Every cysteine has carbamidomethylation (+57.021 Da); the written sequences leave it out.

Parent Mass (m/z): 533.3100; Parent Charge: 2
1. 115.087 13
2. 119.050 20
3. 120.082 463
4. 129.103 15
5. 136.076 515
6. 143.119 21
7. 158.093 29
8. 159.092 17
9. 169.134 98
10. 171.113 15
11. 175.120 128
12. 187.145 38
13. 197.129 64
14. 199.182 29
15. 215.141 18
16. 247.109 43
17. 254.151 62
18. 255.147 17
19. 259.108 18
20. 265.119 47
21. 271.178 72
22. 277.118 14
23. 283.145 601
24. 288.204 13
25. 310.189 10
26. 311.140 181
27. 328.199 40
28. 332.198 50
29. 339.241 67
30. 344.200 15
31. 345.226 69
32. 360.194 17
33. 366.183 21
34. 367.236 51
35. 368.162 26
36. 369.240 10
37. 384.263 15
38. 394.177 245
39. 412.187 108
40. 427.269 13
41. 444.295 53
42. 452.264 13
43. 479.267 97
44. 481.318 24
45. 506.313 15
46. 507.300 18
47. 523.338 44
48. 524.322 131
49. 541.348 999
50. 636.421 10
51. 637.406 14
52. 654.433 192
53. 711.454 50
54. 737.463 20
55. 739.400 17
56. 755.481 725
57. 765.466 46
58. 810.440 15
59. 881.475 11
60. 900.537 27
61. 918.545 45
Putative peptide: FYTLPVGIR
Certainty: 99%
Modified residues: none; Calculated mass: 1064.6019 Da; Precursor mass error: +3.4 ppm; Species: Homo sapiens; Measured neutral mass: 1064.605 Da
Fragment ions: Imm-F 120.082, Imm-Y 136.076, internal-GI-CO 143.119, y1-NH3 158.093, internal-PV-CO 169.134, internal-GI 171.113, y1 175.120, internal-TL-CO 187.145, internal-PV 197.129, internal-TL 215.141, internal-YT-H2O 247.109, internal-PVG 254.151, internal-YT 265.119, y5^2+ 271.178, a2 283.145, y2 288.204, b2 311.140, y3-NH3 328.199, y3 345.226, internal-LPVG 367.236, y7-H2O^2+ 369.240, b3-H2O 394.177, b3 412.187, y4-NH3 427.269, y4 444.295, y5-NH3 524.322, y5 541.348, y6-NH3 637.406, y6 654.433, y7-H2O 737.463, y7 755.481, y8-H2O 900.537, y8 918.545

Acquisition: Organism(s): Homo sapiens. The fragments were produced by HCD.